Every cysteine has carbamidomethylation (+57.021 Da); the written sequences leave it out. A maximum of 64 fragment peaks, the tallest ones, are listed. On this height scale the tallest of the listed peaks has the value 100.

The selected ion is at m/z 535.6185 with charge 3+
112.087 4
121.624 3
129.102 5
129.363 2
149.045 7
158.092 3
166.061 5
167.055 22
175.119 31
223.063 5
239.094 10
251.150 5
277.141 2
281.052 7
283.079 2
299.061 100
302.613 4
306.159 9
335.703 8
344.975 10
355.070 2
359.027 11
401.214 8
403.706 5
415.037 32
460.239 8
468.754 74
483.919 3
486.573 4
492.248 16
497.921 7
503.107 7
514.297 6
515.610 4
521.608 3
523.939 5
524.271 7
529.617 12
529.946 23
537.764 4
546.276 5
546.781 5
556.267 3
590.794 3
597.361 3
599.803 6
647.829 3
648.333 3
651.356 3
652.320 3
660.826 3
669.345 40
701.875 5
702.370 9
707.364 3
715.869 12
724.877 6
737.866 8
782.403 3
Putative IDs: {"IHRFDHERIPER": "99%"}
Modified residues: none; Backbone bonds with an ion: 9 of 11; Protein: Catalase (ASPBRDRAFT_130627, A0A1L9UD77); Residues: 79-90; Protein's organism: Aspergillus brasiliensis; Observed mass: 1603.834 Da; Order taken from the database: F4-D5, P10-E11
Annotated peaks:
175.119	y1
401.214	y3
514.297	y4
335.703	y5++
468.754	y7++
599.803	y9++
497.921	y11+++
251.150	b2
669.345	b5
403.706	b6++
546.276	b8++
715.869	b11++
158.092	y1-NH3
460.239	y7-NH3++
590.794	y9-H2O++
737.866	y11-NH3++
652.320	b5-NH3
537.764	b8-NH3++
707.364	b11-NH3++
529.617	precursor-H2O+++
529.946	precursor-NH3+++
112.087	imm(R-NH3)
546.781	b8++ iso1

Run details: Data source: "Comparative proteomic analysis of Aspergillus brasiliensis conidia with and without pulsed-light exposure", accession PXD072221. Source species: Aspergillus brasiliensis CBS 101740. Sample conditions: strain: CBS 101740; material: conidia; treatment: untreated control; dose: 0 J/cm2. Cleaved with trypsin. Run on Q Exactive HF.